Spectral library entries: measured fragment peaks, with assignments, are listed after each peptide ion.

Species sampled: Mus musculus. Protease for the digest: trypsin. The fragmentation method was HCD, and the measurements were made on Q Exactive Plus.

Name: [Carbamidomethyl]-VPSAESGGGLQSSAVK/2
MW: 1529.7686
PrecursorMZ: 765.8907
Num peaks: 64
110.071 11
129.102 100 a1+
130.086 7 y1-NH3+
133.043 5
136.075 7
147.112 13 y1+
157.097 6 b1+
167.081 5 internal PS-H2O
175.118 10
181.133 7
185.092 12 internal PS
200.102 10
201.087 9 internal AE
215.139 5
218.112 10
226.155 7 a2+
228.133 6 internal GGL
238.118 9 internal PSA-H2O
240.134 5
246.181 7 y2+
254.149 9 b2+
256.128 8 internal PSA
268.129 5
286.139 6
318.180 5
341.182 5 b3+
342.182 5
357.177 5
371.228 5
385.168 10 internal PSAE
394.206 5 b4-H2O+
404.248 5 y4+
412.212 9
429.218 6
430.217 6
442.108 27
491.282 8 y5+
493.248 6
495.254 6
510.274 5
511.275 8
512.274 13
513.265 6 a5+
529.287 10
530.287 10
541.263 9 b5+
565.989 5
619.338 6 y6+
664.338 7
678.836 5 y15-H2O++
687.844 36 y15++
693.845 7
756.364 5
789.432 5
799.356 5 b9+
846.461 12 y9+
870.433 7
903.487 24 y10+
990.518 39 y11+
1101.540 5 y12-H2O+
1119.561 17 y12+
1190.598 17 y13+
1277.629 33 y14+
1374.681 36 y15+
Estimated probability: 0.90

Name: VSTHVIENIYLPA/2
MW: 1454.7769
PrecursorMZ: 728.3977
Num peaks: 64
101.071 7
102.055 4 Imm-E
110.071 19 Imm-H
116.071 4
120.081 40
127.086 4
129.102 12
130.086 7
136.076 52 Imm-Y
143.117 7
147.113 10
159.092 7
169.097 4 b2-H2O+
171.113 5
173.128 24
175.119 17
186.123 4
187.107 100 b2+
187.142 4
199.180 12
201.123 16
213.087 13
221.091 14
227.175 5
228.134 9
233.127 6
260.197 5
275.139 4
288.204 4
300.192 4 y3+
312.155 9
320.160 14
373.220 4
391.196 8 internal NIY
425.213 10 b4+
496.290 6 a5+
505.253 8
507.258 5
524.283 18 b5+
576.286 6
580.306 6
592.288 4
637.367 10 b6+
686.342 6
693.331 6
719.423 6
723.356 16
766.411 8 b7+
807.419 4
838.383 15
840.408 9
880.452 26 b8+
921.478 7
949.380 5
965.539 4 a9+
966.436 25
993.535 30 b9+
1026.498 4
1065.511 17
1069.463 5
1097.498 7
1136.546 15
1156.599 14 b10+
1228.541 5
Estimated probability: 0.99

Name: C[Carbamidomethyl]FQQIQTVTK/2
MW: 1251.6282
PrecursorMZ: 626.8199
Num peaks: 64
101.071 16 Imm-Q
110.071 5
120.081 18 Imm-F
129.102 14 y1-H2O+
130.086 8 y1-NH3+
133.043 20 a1+
136.075 7
147.112 15 y1+
161.038 4
165.102 3
175.119 5
185.128 4
189.102 10
200.138 5
201.123 6 internal TV
212.103 5
217.097 8
230.149 6 y2-H2O+
235.090 7
240.097 6
242.149 6 internal QI
244.129 3
248.160 26 y2+
257.124 7 internal QQ
262.099 4
263.084 21
276.133 4 internal FQ
280.111 100 a2+
291.078 5
308.105 22 b2+
311.172 3
325.131 6
325.186 6 internal IQT-H2O
343.197 3 internal IQT
347.229 10 y3+
353.180 6
370.208 6 internal QQI
419.137 5 b3-NH3+
424.255 3
436.163 19 b3+
448.276 19 y4+
453.197 4
453.236 4
464.267 9 y8-H2O++
547.189 3 b4-NH3+
552.314 3
558.325 6 y5-H2O+
559.309 9 y5-NH3+
564.215 4
564.279 5
576.333 21 y5+
582.289 3
599.352 5
618.311 3 prec-NH3++
663.351 3
689.418 23 y6+
799.467 4 y7-H2O+
800.451 9 y7-NH3+
817.475 20 y7+
910.494 3
911.491 4
927.522 5 y8-H2O+
928.509 18 y8-NH3+
945.533 19 y8+
Estimated probability: 0.99

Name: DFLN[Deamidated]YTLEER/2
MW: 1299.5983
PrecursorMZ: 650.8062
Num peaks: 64
90.045 2
97.474 2
101.071 2
102.055 2 Imm-E
102.826 3
110.071 4
112.087 2 Imm-R-NH3
115.391 1
120.081 21 Imm-F
129.102 3
130.065 4
130.086 2
136.075 13 Imm-Y
147.112 2
158.092 3 y1-NH3+
159.091 4
169.133 2
172.074 2
175.086 6
175.119 14 y1+
183.112 2
190.086 2
197.129 3 internal TL-H2O
199.180 2
201.123 4 internal LN[Deamidated]-CO
214.086 1
215.138 2 internal TL
217.097 4
229.118 4 internal LN[Deamidated]
233.165 4 internal FL-CO
235.107 100 a2+
235.145 2
245.091 2 b2-H2O+
246.075 2
247.108 1 internal YT-H2O
261.159 2 internal FL
263.102 45 b2+
265.118 2 internal YT
267.116 3
269.125 2
286.150 2 y2-H2O+
287.134 1 y2-NH3+
304.161 14 y2+
358.176 2 b3-H2O+
362.133 2 internal N[Deamidated]YT-H2O
376.187 5 b3+
380.146 2 internal N[Deamidated]YT
381.143 2
398.168 2
416.179 1 y3-NH3+
433.204 7 y3+
475.219 3
491.213 3 b4+
546.287 12 y4+
647.335 26 y5+
726.458 2
792.382 3 y6-H2O+
810.397 45 y6+
907.415 5 y7-H2O+
908.405 3 y7-NH3+
925.424 59 y7+
1020.503 2 y8-H2O+
1021.490 1 y8-NH3+
1038.508 28 y8+
Estimated probability: 0.99

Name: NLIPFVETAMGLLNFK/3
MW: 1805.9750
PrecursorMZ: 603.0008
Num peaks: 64
129.101 15 y1-H2O+
130.085 6 y1-NH3+
136.075 19
143.117 3
147.112 8 y1+
155.116 3
158.091 3
159.090 3
171.113 2
175.117 10
181.084 2
183.112 3
183.148 2
184.072 100
185.091 2
185.127 2
185.164 3
186.088 2
199.179 3
200.138 28 a2+
201.122 6
211.142 3
213.085 3
217.132 13
219.147 2
228.133 24 b2+
229.116 2
233.163 6
235.106 2
245.127 19
249.121 10
261.158 3 y4++
277.116 2
282.180 6
288.201 3
294.179 3 y2+
302.152 2 internal MGL
341.217 13 b3+
344.196 3 internal PFV
376.184 3 internal FVE
399.249 3
408.221 11 y3+
409.289 2
417.259 3
459.266 2
461.284 3
473.238 7 internal PFVE
521.305 10 y4+
536.264 2
556.274 7
559.262 7
566.322 9
574.284 2 internal PFVET
584.330 12
634.391 2 y5+
691.407 20 y6+
698.337 2
700.361 2
772.464 9
781.369 2
822.447 13 y7+
893.481 9 y8+
994.542 3 y9+
1574.537 2
Estimated probability: 0.99